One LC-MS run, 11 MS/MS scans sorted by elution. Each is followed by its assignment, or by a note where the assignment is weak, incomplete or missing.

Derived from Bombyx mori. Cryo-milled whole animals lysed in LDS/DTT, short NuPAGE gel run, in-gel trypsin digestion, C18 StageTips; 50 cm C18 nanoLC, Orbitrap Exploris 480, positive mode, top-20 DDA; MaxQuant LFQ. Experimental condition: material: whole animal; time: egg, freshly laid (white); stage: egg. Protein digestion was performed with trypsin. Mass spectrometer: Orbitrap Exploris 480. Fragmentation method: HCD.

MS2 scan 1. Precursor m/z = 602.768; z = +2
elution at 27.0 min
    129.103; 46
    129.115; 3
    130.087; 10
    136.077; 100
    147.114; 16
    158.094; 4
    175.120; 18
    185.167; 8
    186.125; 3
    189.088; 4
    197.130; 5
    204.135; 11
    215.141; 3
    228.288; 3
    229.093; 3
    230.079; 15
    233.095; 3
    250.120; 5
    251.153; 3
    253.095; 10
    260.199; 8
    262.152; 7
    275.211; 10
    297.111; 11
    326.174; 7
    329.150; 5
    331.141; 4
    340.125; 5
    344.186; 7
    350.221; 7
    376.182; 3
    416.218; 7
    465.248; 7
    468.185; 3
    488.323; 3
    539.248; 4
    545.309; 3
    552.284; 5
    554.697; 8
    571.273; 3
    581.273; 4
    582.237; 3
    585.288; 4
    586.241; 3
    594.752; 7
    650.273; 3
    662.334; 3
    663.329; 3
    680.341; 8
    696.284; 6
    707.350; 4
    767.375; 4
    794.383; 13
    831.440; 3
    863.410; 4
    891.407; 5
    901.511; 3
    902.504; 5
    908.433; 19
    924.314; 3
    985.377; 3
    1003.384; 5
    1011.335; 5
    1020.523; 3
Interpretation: VIHDSQNNYD
Assignment confidence: secure
Monoisotopic mass: 1203.5156 Da; Matched intensity: 38%; Bonds covered: 6 of 9; Species: Bombyx mori
Matched peaks: 297.111 [y2]; 350.221 [b3]; 465.248 [b4]; 552.284 [b5]; 680.341 [b6]; 794.383 [b7]; 908.433 [b8]; 662.334 [b6-H2O]; 891.407 [b8-NH3]; 185.167 [a2]; 340.125 [internal HDS]; 468.185 [internal HDSQ]; 136.077 [immonium Y]

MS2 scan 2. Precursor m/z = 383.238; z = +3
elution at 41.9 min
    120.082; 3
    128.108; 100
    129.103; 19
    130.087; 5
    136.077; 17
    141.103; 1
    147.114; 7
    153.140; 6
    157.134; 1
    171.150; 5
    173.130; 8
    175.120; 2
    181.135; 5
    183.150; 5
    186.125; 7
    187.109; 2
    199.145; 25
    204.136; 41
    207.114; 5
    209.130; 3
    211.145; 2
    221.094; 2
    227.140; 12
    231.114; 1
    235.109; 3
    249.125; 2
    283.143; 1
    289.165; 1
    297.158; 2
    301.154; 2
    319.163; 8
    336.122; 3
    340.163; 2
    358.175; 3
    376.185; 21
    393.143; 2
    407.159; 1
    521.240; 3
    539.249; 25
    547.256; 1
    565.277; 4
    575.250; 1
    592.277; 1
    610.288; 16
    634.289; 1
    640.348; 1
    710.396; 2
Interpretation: not identified

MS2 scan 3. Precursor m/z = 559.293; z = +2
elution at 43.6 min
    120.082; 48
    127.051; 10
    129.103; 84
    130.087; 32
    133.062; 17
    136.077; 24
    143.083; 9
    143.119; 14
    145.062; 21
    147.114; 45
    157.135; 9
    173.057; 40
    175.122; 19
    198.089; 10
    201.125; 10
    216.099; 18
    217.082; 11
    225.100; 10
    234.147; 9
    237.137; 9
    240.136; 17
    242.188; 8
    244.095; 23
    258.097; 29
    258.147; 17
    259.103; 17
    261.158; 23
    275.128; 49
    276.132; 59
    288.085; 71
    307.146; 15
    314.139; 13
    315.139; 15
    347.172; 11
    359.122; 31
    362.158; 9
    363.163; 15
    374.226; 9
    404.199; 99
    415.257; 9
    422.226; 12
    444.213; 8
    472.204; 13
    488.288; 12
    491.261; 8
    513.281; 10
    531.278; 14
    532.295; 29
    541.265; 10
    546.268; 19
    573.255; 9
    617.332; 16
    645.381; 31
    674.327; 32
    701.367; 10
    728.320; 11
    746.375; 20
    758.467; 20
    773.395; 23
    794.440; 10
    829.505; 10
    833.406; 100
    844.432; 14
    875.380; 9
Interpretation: DGDALLKPC(cam)K as its M+1 isotope
Assignment confidence: secure
Monoisotopic mass: 1115.5645 Da; Matched intensity: 40%; Bonds covered: 8 of 9
Matched peaks: 147.114 [y1]; 307.146 [y2]; 404.199 [y3]; 532.295 [y4]; 645.381 [y5]; 758.467 [y6]; 829.505 [y7]; 415.257 [y7++]; 173.057 [b2]; 288.085 [b3]; 359.122 [b4]; 472.204 [b5]; 129.103 [y1-H2O]; 130.087 [y1-NH3]; 145.062 [a2]; 444.213 [a5]; 244.095 [internal GDA]

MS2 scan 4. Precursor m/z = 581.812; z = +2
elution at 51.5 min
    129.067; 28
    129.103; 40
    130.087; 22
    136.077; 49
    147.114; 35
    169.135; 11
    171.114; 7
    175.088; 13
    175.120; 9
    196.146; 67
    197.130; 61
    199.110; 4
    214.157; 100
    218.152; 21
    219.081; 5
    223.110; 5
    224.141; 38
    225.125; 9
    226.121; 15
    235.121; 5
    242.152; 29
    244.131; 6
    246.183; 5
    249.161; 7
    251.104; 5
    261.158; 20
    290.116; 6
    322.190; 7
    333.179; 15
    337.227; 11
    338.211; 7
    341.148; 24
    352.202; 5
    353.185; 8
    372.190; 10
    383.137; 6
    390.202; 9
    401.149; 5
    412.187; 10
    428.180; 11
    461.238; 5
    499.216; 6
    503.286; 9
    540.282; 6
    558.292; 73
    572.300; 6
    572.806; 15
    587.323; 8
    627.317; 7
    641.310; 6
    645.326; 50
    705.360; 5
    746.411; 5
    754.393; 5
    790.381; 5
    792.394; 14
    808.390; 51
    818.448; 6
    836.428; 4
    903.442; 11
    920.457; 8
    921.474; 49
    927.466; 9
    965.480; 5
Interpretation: QIIYSPQN(deam)AK
Assignment confidence: secure
Monoisotopic mass: 1161.6030 Da; Matched intensity: 64%; Bonds covered: 8 of 9
Matched peaks: 147.114 [y1]; 218.152 [y2]; 333.179 [y3]; 461.238 [y4]; 558.292 [y5]; 645.326 [y6]; 808.390 [y7]; 921.474 [y8]; 242.152 [b2]; 129.103 [y1-H2O]; 130.087 [y1-NH3]; 627.317 [y6-H2O]; 790.381 [y7-H2O]; 224.141 [b2-H2O]; 225.125 [b2-NH3]; 337.227 [b3-H2O]; 338.211 [b3-NH3]; 587.323 [b5-H2O]; 927.466 [b8-H2O]; 214.157 [a2]; 572.806 [prec-H2O++]; 223.110 [internal YS-CO]; 226.121 [internal PQ]; 251.104 [internal YS]; 341.148 [internal PQN(deam)]; 412.187 [internal PQN(deam)A]; 428.180 [internal SPQN(deam)]; 136.077 [immonium Y]

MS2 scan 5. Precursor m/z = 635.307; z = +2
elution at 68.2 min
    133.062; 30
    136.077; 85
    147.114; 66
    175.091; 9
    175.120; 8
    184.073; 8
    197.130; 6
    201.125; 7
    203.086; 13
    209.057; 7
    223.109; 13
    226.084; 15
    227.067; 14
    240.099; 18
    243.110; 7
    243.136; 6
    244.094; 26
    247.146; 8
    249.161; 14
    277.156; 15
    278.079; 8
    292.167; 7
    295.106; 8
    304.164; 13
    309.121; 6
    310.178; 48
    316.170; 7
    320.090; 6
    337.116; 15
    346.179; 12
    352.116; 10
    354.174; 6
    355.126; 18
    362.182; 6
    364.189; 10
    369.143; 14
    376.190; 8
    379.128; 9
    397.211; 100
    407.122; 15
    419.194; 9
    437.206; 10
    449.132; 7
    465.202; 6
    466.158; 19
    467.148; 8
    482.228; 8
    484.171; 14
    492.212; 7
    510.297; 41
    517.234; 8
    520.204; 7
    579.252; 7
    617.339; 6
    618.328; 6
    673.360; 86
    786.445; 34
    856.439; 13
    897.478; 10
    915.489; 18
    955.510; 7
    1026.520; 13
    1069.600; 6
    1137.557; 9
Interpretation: DQQ(-nh3)EIYISYK
Assignment confidence: favoured
Matched peaks: 147.114 [y1]; 310.178 [y2]; 397.211 [y3]; 510.297 [y4]; 673.360 [y5]; 786.445 [y6]; 915.489 [y7]; 1026.520 [y8]; 244.094 [b2]; 355.126 [b3]; 484.171 [b4]; 292.167 [y2-H2O]; 897.478 [y7-H2O]; 1137.557 [y9-NH3]; 226.084 [b2-H2O]; 227.067 [b2-NH3]; 337.116 [b3-H2O]; 466.158 [b4-H2O]; 467.148 [b4-NH3]; 201.125 [internal IS]; 240.099 [internal QQ(-nh3)]; 243.136 [internal EI]; 249.161 [internal IY-CO]; 277.156 [internal IY]; 346.179 [internal YIS-H2O]; 364.189 [internal YIS]; 369.143 [internal QQ(-nh3)E]; 482.228 [internal QQ(-nh3)EI]; 517.234 [internal Q(-nh3)EIY]; 136.077 [immonium Y]

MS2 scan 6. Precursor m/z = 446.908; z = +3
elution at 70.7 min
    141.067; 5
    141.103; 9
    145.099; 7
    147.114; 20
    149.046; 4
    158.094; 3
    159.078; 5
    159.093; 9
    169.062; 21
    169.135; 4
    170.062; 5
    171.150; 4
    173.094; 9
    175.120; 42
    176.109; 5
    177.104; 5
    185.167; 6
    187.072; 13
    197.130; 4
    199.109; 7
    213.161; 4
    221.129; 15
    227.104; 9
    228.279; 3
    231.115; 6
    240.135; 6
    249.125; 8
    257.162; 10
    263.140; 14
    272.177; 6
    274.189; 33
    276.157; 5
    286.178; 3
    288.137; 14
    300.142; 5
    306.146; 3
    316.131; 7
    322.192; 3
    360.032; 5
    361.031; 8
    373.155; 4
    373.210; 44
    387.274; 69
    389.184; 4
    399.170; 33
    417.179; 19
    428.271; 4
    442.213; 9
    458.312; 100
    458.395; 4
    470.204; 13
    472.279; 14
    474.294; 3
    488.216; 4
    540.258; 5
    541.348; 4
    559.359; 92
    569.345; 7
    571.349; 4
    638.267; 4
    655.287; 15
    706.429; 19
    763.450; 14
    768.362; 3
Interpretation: (pyro)-EKWNDLVVPEK
Assignment confidence: uncertain
Matched peaks: 147.114 [y1]; 276.157 [y2]; 373.210 [y3]; 472.279 [y4]; 571.349 [y5]; 286.178 [y5++]; 240.135 [b2]; 540.258 [b4]; 655.287 [b5]; 159.093 [immonium W]

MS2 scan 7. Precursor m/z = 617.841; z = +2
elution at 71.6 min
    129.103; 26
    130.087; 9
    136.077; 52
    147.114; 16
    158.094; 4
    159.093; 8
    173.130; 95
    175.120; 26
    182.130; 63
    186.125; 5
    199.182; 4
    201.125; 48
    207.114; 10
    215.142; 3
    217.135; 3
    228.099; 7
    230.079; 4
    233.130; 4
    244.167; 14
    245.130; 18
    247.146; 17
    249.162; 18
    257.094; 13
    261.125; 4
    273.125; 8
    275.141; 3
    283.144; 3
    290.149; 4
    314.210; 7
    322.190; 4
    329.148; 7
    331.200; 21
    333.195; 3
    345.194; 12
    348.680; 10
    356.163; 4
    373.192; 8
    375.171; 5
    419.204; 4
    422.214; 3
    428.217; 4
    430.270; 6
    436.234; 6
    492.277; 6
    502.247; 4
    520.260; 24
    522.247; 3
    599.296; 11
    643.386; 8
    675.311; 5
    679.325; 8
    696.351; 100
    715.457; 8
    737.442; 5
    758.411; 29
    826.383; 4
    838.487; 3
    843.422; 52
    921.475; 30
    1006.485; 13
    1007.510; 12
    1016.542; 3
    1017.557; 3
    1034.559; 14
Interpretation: SILYN(deam)NVVSPK
Assignment confidence: probable
Monoisotopic mass: 1233.6605 Da; Matched intensity: 41%; Bonds covered: 8 of 10; Species: Bombyx mori
Matched peaks: 147.114 [y1]; 244.167 [y2]; 331.200 [y3]; 430.270 [y4]; 643.386 [y6]; 758.411 [y7]; 921.475 [y8]; 1034.559 [y9]; 201.125 [b2]; 314.210 [b3]; 129.103 [y1-H2O]; 130.087 [y1-NH3]; 1016.542 [y9-H2O]; 173.130 [a2]; 329.148 [internal N(deam)NV]; 428.217 [internal N(deam)NVV]; 136.077 [immonium Y]

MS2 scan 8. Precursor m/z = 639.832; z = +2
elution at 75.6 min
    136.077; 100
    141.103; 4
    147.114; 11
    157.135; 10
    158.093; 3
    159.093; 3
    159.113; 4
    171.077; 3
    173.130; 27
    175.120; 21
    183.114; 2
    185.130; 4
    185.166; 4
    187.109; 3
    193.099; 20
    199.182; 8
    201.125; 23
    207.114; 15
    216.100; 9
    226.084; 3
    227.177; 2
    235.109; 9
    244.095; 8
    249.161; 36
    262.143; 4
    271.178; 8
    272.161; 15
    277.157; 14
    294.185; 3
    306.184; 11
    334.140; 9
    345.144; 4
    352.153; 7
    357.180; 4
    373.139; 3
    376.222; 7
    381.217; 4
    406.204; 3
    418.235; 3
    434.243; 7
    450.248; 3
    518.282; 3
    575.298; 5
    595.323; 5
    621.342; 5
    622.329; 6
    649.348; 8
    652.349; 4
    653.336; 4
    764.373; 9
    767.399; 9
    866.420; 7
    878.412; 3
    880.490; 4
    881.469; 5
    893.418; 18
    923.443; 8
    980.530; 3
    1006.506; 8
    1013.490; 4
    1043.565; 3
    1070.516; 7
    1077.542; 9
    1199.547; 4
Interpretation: SLAIEDAQAGFR as its M+1 isotope
Assignment confidence: secure
Monoisotopic mass: 1276.6412 Da; Matched intensity: 25%; Bonds covered: 7 of 11
Matched peaks: 175.120 [y1]; 450.248 [y4]; 649.348 [y6]; 764.373 [y7]; 893.418 [y8]; 1006.506 [y9]; 1077.542 [y10]; 201.125 [b2]; 272.161 [b3]; 158.093 [y1-NH3]; 183.114 [b2-H2O]; 173.130 [a2]

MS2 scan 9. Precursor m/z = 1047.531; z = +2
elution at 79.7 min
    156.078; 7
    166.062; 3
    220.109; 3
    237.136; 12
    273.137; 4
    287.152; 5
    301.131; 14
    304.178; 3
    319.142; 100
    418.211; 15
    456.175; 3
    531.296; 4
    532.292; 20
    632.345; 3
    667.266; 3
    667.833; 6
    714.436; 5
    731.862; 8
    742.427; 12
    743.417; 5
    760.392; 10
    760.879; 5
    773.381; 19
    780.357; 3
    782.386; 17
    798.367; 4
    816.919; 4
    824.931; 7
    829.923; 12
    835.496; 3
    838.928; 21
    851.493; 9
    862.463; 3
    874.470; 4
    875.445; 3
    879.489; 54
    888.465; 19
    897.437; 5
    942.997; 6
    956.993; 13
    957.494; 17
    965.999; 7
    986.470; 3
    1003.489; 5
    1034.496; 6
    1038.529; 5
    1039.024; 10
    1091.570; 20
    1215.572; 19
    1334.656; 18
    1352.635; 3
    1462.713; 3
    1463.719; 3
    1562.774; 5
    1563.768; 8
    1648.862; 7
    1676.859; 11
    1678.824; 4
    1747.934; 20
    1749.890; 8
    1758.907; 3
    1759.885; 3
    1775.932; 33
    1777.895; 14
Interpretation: FRVEPLHPDQDQTLVHY
Assignment confidence: secure
Monoisotopic mass: 2093.0330 Da; Matched intensity: 83%; Bonds covered: 11 of 16
Matched peaks: 319.142 [y2]; 418.211 [y3]; 531.296 [y4]; 632.345 [y5]; 1003.489 [y8]; 1215.572 [y10]; 1352.635 [y11]; 1562.774 [y13]; 304.178 [b2]; 532.292 [b4]; 742.427 [b6]; 879.489 [b7]; 1091.570 [b9]; 1334.656 [b11]; 667.833 [b11++]; 1462.713 [b12]; 731.862 [b12++]; 1563.768 [b13]; 782.386 [b13++]; 1676.859 [b14]; 838.928 [b14++]; 1775.932 [b15]; 888.465 [b15++]; 956.993 [b16++]; 301.131 [y2-H2O]; 986.470 [y8-NH3]; 287.152 [b2-NH3]; 862.463 [b7-NH3]; 773.381 [b13-H2O++]; 829.923 [b14-H2O++]; 1758.907 [b15-NH3]; 714.436 [a6]; 851.493 [a7]; 1648.862 [a14]; 1747.934 [a15]; 1038.529 [prec-H2O++]; 1039.024 [prec-NH3++]; 237.136 [internal VH]; 456.175 [internal PDQD]; 957.494 [b16++ 13C]; 1463.719 [b12 13C]

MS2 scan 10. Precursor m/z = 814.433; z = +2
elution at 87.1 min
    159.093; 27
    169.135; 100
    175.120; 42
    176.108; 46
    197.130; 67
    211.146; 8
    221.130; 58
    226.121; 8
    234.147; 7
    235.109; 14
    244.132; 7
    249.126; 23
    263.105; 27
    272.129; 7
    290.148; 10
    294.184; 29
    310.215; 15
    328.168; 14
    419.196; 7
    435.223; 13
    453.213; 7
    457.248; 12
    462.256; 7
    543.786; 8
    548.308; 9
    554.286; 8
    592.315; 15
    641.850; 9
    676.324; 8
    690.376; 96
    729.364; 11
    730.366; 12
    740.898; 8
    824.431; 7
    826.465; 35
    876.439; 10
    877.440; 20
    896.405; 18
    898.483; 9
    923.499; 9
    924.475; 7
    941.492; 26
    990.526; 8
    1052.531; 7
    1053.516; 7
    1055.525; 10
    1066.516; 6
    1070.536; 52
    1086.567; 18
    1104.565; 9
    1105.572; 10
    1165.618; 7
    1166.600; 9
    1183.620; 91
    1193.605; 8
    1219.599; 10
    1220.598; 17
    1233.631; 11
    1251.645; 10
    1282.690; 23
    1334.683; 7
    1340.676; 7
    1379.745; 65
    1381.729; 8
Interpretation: FTPVLEN(deam)NRVYFK
Assignment confidence: secure
Monoisotopic mass: 1626.8406 Da; Matched intensity: 62%; Bonds covered: 9 of 12
Matched peaks: 294.184 [y2]; 457.248 [y3]; 826.465 [y6]; 941.492 [y7]; 1070.536 [y8]; 1183.620 [y9]; 592.315 [y9++]; 1282.690 [y10]; 641.850 [y10++]; 1379.745 [y11]; 690.376 [y11++]; 740.898 [y12++]; 249.126 [b2]; 1334.683 [b11]; 1052.531 [y8-H2O]; 1053.516 [y8-NH3]; 1165.618 [y9-H2O]; 1166.600 [y9-NH3]; 328.168 [b3-H2O]; 1055.525 [b9-NH3]; 221.130 [a2]; 169.135 [internal PV-CO]; 197.130 [internal PV]; 310.215 [internal PVL]; 554.286 [internal PVLEN(deam)]

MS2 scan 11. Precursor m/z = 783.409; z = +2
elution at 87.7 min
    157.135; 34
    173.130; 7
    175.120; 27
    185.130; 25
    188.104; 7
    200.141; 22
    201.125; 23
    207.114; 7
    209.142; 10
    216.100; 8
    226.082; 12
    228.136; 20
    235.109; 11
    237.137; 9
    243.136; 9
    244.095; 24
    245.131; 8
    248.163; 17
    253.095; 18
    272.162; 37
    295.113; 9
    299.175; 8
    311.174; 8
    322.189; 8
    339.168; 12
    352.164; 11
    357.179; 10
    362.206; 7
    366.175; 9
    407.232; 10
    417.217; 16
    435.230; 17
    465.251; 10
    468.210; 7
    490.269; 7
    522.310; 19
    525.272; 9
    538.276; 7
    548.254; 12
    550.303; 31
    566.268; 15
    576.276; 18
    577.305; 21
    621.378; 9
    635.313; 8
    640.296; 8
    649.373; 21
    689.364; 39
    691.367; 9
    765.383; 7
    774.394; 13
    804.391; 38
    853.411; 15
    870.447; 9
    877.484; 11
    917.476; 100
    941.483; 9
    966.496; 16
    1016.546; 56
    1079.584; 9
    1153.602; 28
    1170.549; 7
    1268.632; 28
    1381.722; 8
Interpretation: ENLEIINVDYNTK as its M+1 isotope
Assignment confidence: probable
Monoisotopic mass: 1563.7781 Da; Matched intensity: 16%; Bonds covered: 9 of 12; Species: Bombyx mori
Matched peaks: 248.163 [y2]; 362.206 [y3]; 525.272 [y4]; 640.296 [y5]; 853.411 [y7]; 966.496 [y8]; 1079.584 [y9]; 244.095 [b2]; 357.179 [b3]; 226.082 [b2-H2O]; 339.168 [b3-H2O]; 468.210 [b4-H2O]; 216.100 [a2]; 774.394 [prec-NH3++]